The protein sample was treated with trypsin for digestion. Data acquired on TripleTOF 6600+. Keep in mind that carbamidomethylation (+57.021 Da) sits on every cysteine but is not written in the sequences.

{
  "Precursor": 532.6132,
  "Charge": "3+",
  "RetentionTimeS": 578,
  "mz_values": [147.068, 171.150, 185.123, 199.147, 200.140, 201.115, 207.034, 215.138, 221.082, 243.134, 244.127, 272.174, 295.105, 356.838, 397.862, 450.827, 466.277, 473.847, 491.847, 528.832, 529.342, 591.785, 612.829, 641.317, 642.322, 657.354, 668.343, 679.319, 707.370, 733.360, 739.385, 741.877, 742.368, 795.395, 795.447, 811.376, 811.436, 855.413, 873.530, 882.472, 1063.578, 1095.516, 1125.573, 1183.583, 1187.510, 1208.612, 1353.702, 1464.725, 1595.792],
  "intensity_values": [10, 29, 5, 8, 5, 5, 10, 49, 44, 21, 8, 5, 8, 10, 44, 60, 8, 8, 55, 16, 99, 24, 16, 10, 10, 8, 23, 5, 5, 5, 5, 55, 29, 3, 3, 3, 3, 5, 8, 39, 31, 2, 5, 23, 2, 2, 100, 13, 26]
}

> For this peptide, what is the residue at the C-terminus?
K (lysine).

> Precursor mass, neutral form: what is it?
A neutral mass of 1594.818 Da follows from (m/z − 1.00728) × 3.

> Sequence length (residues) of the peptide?
Its length is 14 residues.

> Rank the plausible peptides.
IEEVDKPQPENGLK
Chance of being right: 99%

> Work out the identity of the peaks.
215.14 (a2), 243.13 (b2), 612.83 (y11²⁺), 657.35 (y6), 668.34 (y12-H2O²⁺), 733.36 (y13-NH3²⁺), 741.88 (y13²⁺), 811.44 (b7), 882.47 (y8), 1125.57 (y10), 1353.70 (y12), 1464.73 (y13-H2O)